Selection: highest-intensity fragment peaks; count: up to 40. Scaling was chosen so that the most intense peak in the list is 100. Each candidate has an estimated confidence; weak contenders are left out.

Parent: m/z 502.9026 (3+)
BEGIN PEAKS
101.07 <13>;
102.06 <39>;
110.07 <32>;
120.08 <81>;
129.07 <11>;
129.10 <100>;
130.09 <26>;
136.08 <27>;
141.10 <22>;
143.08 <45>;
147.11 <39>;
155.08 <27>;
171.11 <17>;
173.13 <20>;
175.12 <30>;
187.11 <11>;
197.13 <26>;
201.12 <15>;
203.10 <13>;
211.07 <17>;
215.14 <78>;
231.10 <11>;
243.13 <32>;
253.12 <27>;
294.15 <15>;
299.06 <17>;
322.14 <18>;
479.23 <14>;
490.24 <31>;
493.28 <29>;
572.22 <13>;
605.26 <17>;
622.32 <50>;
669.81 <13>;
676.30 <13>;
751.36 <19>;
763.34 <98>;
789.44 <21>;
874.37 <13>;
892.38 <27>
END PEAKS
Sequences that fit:
- APTEDEIEEW(diox)KK (confidence 40%)
Explained peaks: y1-H2O = 129.10; y4 = 622.32; Imm-E = 102.06; y1 = 147.11; y3 = 493.28; y1-NH3 = 130.09; a2 = 141.10; y5 = 751.36; y10++ = 669.81

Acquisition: This sample is of Drosophila melanogaster origin. The enzyme used for digestion was trypsin. Spectra were acquired by HCD fragmentation; the instrument was Q Exactive.